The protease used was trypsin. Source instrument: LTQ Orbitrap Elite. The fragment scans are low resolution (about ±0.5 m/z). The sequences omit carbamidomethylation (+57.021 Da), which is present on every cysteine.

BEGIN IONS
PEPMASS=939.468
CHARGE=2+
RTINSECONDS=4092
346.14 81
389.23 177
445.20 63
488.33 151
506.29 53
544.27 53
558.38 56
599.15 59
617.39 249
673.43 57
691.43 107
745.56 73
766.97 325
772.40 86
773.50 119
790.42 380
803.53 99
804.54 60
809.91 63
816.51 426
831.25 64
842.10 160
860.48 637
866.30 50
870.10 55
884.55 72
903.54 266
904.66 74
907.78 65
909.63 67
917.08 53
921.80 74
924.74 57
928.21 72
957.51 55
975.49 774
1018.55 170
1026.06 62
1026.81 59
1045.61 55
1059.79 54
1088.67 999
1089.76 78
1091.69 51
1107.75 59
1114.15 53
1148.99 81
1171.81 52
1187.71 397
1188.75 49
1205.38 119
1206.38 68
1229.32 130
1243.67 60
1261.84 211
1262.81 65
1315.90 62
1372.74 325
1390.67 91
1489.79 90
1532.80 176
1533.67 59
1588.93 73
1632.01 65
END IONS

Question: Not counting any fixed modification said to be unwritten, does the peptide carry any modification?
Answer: No modification to report.

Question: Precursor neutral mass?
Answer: Using (m/z − 1.00728) × 2, the mass is 1876.921 Da.

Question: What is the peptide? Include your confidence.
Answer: FVVCGQVIDGWEVVDR (99%)

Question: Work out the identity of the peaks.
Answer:
mz,ion
1088.67,y9
975.49,y8
860.48,y7
816.51,y14^2
1187.71,y10
790.42,b7
766.97,y13^2
1372.74,y12
903.54,b8
617.39,y5
1261.84,b11
389.23,y3
1532.80,y13
1018.55,b9
488.33,y4 or b4-18
773.50,b7-17
691.43,b6
803.53,y6
1390.67,b12
1489.79,b13
772.40,b7-18
346.14,b3
1089.76,y9 iso1
904.66,b8 iso1
1588.93,b14
1262.81,b11 iso1
804.54,y6 iso1
1243.67,b11-18
1533.67,y13 iso1
673.43,b6-18
957.51,y8-18
506.29,b4
1188.75,y10 iso1

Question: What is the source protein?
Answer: Peptidyl-prolyl cis-trans isomerase (Tb07.28B13.640, Q57WF8), residues 158 to 173.

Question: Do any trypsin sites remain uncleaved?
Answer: No missed cleavages.

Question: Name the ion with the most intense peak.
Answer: The annotation at m/z 1088.67 is y9, which stands for the last 9 residues (IDGWEVVDR), charge 1+.